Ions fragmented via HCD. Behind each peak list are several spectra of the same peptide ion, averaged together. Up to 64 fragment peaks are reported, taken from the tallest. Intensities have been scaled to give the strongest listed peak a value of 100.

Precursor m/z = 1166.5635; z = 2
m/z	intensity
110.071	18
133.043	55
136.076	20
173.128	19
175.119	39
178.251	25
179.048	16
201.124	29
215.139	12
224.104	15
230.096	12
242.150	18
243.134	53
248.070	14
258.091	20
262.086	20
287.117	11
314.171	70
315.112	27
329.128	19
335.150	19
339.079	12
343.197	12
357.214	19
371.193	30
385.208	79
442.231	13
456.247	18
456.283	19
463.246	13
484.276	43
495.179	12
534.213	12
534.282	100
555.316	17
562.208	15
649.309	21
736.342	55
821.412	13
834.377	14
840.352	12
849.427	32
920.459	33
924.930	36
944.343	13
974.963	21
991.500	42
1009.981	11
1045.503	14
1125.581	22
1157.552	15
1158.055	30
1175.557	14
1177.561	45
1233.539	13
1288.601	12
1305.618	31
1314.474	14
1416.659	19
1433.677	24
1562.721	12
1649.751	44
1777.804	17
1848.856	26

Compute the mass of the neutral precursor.
Applying (m/z − 1.00728) × 2 yields 2331.112 Da.

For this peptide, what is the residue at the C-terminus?
K, lysine.

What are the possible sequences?
LEAAVAQSEQQGEAALSDARC[+57.0215]K, 99%

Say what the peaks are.
| m/z | ion |
|---|---|
| 534.28 | y4 |
| 385.21 | b4 |
| 314.17 | b3 |
| 133.04 | imm(C(cam)) |
| 736.34 | y6 |
| 243.13 | b2 |
| 1177.56 | y11 |
| 1649.75 | y15 |
| 484.28 | b5 |
| 991.50 | y9 |
| 924.93 | y17^2 |
| 920.46 | y8 |
| 849.43 | y7 |
| 1305.62 | y12 |
| 371.19 | int EAAV |
| 1158.06 | precursor-NH3^2 |
| 201.12 | int LS |
| 1848.86 | y17 |
| 1433.68 | y13 |
| 649.31 | y5 |
| 173.13 | int LS-CO |
| 456.28 | a5 |
| 1416.66 | y13-NH3 |
| 357.21 | a4 |
| 242.15 | int AAV |
| 555.32 | b6 |
| 1777.80 | y16 |
| 1157.55 | precursor-H2O^2 |
| 1045.50 | y20^2 |
| 463.25 | y3 |
| 215.14 | a2 |
| 343.20 | int AALS |
| 1562.72 | y14 |
| 1288.60 | y12-NH3 |
| 1009.98 | y19^2 |

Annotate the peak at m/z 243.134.
That's b2 at m/z 243.134, in other words the first 2 residues (LE), charge 1+.